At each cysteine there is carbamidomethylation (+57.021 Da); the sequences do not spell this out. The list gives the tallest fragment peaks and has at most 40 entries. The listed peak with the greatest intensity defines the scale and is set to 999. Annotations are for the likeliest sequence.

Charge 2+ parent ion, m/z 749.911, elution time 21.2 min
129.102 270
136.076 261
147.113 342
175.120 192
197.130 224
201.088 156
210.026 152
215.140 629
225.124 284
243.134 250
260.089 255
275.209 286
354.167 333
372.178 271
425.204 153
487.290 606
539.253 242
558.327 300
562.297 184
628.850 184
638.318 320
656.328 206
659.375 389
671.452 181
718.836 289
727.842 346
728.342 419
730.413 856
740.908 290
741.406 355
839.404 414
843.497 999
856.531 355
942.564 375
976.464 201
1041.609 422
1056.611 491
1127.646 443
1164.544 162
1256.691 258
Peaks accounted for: 147.113 = y1 +K | 275.209 = y2 +K | 487.290 = y4 +PD | 558.327 = y5 +A | 659.375 = y6 +T | 730.413 = y7 +A | 843.497 = y8 +L | 942.564 = y9 +V | 1056.611 = y10 +N | 1127.646 = y11 +A | 1256.691 = y12 +E | 628.850 = y12^2 | 243.134 = b2 +EL | 372.178 = b3 +E | 656.328 = b6 +ANV | 129.102 = y1-18 | 225.124 = b2-18 | 354.167 = b3-18 | 425.204 = b4-18 | 539.253 = b5-18 | 638.318 = b6-18 | 215.140 = a2 | 740.908 = precursor-18^2 | 741.406 = precursor-17^2 | 201.088 = int(EA)
Proposed sequence: ELEANVLATAPDKK - 0.99
Modifications: none
Elemental formula: C65H111N17O23
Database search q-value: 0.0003
Protein match: Structural maintenance of chromosomes protein 4 (SMC4, Q9NTJ3)
Residues: 841-854
Protein's organism: Homo sapiens
Observed mass: 1497.807 Da
Order not fixed by the main ion series: E1-L2, P11-D12

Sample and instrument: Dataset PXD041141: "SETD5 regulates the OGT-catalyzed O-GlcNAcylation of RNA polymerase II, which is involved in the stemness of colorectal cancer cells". Sample species: Homo sapiens. Experimental condition: strain: HEK293T; material: cells, anti-FLAG immunoprecipitate (SETD5 gel band); genotype: Flag-SETD5 and OGT overexpression; treatment: Thiamet-G (OGA inhibitor); extract: anti-FLAG immunoprecipitation, in-gel tryptic digest. Digest: trypsin. Setup: Orbitrap Fusion Lumos, HCD.